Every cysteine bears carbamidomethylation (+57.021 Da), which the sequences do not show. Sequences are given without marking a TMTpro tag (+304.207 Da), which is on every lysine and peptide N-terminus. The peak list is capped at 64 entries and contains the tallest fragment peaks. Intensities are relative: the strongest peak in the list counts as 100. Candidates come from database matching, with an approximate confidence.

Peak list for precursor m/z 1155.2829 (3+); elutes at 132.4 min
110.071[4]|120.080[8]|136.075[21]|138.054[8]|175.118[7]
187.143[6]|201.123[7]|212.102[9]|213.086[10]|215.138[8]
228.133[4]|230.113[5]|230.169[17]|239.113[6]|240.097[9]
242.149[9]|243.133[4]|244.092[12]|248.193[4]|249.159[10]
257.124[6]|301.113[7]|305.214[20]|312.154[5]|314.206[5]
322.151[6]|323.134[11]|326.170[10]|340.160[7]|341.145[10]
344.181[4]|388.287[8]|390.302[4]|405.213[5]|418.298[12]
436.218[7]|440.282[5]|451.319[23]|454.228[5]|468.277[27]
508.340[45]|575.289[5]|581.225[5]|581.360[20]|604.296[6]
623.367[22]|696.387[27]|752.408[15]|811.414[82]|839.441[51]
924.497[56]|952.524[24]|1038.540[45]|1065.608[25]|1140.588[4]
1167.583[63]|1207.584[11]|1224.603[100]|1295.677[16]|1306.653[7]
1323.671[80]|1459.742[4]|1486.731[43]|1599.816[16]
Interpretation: YLDDLNEGVYIQQTLETVLLSEDGK
Confidence: very strong
Explained intensity: 84%; Bond coverage: 18 of 24; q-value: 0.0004; Protein: WASH complex subunit 5 (Washc5, Q8C2E7); Organism: Mus musculus; Measured neutral mass: 3462.827 Da
Ions assigned: 451.319 (y1); 508.340 (y2); 623.367 (y3); 752.408 (y4); 839.441 (y5); 952.524 (y6); 1065.608 (y7); 468.277 (b1); 581.360 (b2); 696.387 (b3); 811.414 (b4); 924.497 (b5); 1038.540 (b6); 1167.583 (b7); 1224.603 (b8); 1323.671 (b9); 1486.731 (b10); 1599.816 (b11); 1207.584 (b8-NH3); 1306.653 (b9-NH3); 440.282 (a1); 1295.677 (a9); 187.143 (internal TL-CO); 201.123 (internal TV); 212.102 (internal QT-H2O); 215.138 (internal TL); 228.133 (internal LN); 230.113 (internal QT); 242.149 (internal IQ); 243.133 (internal LE); 244.092 (internal NE); 257.124 (internal QQ); 301.113 (internal NEG); 314.206 (internal TVL); 326.170 (internal TLE-H2O); 344.181 (internal TLE); 405.213 (internal YIQ); 136.075 (imm(Y)); 305.214 (tag ion)

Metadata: Taxon: Mus musculus. Experimental condition: material: chondrocytes; extract: total protein (unenriched); fraction: 01. The proteins had been digested by trypsin. What were the spectra measured on? Orbitrap Fusion Lumos.